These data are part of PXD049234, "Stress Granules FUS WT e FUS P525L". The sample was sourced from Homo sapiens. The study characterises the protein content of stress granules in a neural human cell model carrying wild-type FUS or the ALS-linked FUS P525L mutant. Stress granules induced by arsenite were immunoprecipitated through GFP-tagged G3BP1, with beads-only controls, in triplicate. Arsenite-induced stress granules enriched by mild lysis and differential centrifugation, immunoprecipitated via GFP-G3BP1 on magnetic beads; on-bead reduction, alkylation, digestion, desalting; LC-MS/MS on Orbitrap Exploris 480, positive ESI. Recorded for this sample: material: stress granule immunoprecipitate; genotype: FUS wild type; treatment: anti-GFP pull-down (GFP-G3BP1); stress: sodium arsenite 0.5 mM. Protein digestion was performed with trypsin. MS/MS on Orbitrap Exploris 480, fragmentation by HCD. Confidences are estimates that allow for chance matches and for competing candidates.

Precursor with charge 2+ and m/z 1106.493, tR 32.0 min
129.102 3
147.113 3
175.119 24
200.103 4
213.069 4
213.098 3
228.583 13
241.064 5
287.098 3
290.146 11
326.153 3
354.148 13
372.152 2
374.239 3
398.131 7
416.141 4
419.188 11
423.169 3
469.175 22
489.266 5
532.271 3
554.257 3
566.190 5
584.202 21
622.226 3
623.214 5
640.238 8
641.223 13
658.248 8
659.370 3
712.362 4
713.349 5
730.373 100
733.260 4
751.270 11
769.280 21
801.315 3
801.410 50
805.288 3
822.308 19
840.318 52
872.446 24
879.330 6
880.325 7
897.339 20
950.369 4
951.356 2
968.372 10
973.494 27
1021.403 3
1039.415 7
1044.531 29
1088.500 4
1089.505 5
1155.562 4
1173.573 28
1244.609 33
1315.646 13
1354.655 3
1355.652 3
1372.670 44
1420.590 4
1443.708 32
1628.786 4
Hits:
#1 C[Pyro-carbamidomethyl]PLDDGQAGAAEATAAPTLEDR (75%)
Matched peaks: y1 = 175.12, QA internal = 200.10, a2 = 213.07, b2 = 241.06, y2 = 290.15, a3 = 326.15, b3 = 354.15, DGQA internal = 372.15, DDGQ internal = 416.14, y3 = 419.19, b4 = 469.18, y4 = 532.27, b5-H2O = 566.19, b5 = 584.20, b6-H2O = 623.21, b6 = 641.22, y6-H2O = 712.36, y6-NH3 = 713.35, y6 = 730.37, b7-H2O = 751.27, b7 = 769.28, y7 = 801.41, b8-H2O = 822.31, b8 = 840.32, y8 = 872.45, b9-H2O = 879.33, b9 = 897.34, b10-H2O = 950.37, b10-NH3 = 951.36, b10 = 968.37, y9 = 973.49, b11-H2O = 1021.40, b11 = 1039.42, y10 = 1044.53, y11-H2O = 1155.56, y11 = 1173.57, y12 = 1244.61, y13 = 1315.65, y14-H2O = 1354.66, y14-NH3 = 1355.65, y14 = 1372.67, y15 = 1443.71, y17 = 1628.79